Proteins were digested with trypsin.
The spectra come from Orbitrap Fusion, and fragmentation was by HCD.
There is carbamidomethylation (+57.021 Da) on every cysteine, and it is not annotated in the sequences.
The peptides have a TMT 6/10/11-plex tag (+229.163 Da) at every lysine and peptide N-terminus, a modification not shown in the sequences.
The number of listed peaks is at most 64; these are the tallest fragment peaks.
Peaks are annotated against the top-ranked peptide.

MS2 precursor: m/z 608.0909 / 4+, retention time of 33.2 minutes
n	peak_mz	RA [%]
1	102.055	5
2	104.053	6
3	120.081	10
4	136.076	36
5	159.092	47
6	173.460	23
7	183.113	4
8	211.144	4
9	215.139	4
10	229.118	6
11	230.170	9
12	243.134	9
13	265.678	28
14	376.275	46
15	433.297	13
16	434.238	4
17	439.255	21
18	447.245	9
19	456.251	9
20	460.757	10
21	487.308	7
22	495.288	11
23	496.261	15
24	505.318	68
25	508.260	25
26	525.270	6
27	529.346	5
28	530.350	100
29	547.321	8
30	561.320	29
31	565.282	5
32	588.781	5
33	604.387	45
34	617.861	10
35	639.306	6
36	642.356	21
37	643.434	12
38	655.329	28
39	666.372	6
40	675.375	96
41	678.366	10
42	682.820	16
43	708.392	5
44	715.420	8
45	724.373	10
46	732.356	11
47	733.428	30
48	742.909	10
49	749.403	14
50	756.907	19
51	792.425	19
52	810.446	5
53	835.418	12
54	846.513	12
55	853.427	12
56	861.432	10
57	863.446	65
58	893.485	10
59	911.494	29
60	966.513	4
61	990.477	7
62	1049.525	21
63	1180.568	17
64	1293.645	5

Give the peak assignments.
675.375 (b10^2); 505.318 (y2); 376.275 (y1); 604.387 (y3); 136.076 (imm. Y); 733.428 (y4); 911.494 (b6); 561.320 (b8^2); 642.356 (b3); 439.255 (int PLLD); 756.907 (b11^2); 792.425 (b12^2); 496.261 (b7-NH3^2); 846.513 (y5); 495.288 (b2); 120.081 (imm. F); 617.861 (b9^2); 893.485 (b6-H2O); 243.134 (int LE); 456.251 (b6^2); 230.170 (intact tag); 447.245 (b6-H2O^2); 715.420 (y4-H2O); 487.308 (y2-H2O); 666.372 (b10-H2O^2); 229.118 (int LD); 810.446 (b5); 102.055 (imm. E); 215.139 (int LE-CO); 211.144 (int PL)

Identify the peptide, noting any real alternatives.
- QHFPATPLLDYALEVEK (firm, 99%)
Looks chimeric with: YGDLANWMIPGK (3+, m/z 608.34): 433.297 (y2); 530.350 (y3); 565.282 (b3); 643.434 (y4); 678.366 (b4); 749.403 (b5); 863.446 (b6); 1049.525 (b7); 1180.568 (b8); 1293.645 (b9)